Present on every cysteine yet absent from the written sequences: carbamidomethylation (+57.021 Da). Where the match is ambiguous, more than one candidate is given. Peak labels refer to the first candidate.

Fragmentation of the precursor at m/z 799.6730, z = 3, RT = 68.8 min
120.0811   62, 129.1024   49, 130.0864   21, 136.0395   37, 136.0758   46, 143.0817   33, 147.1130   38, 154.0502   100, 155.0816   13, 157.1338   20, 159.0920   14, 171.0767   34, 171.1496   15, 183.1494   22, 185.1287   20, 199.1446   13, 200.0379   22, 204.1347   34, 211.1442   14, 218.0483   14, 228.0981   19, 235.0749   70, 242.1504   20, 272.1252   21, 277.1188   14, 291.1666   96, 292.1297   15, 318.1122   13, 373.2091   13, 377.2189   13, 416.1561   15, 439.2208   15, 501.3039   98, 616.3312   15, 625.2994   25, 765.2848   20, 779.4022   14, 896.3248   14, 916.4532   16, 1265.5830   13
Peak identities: y1 = 147.1130, y2 = 204.1347, y3 = 291.1666, y5 = 501.3039, y6 = 616.3312, y7 = 779.4022, y8 = 916.4532, y11 = 1265.5830, b2 = 235.0749, y1-18 = 129.1024, y1-17 = 130.0864, y5-18^2 = 242.1504, b2-64 = 171.0767, b3-64 = 272.1252, b3-18 = 318.1122, internal PI-28 = 183.1494, internal PI = 211.1442, internal FE = 277.1188, internal GSF = 292.1297, internal DHY = 416.1561, imm. F = 120.0811, imm. Y = 136.0758
Top candidate: SM(+15.99)TSGTGSFEMSFDHYDPISGK (90%)
Elemental formula: C102H149N25O38S2
Explained intensity: 64%
Bond coverage: 9 of 21
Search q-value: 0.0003

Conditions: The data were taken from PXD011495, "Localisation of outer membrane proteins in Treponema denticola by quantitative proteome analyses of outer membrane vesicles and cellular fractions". The sample was obtained from Treponema denticola ATCC 35405. Conditions of this sample: strain: ATCC 35405. Proteins were digested with trypsin. Spectra were recorded on Q Exactive using HCD fragmentation.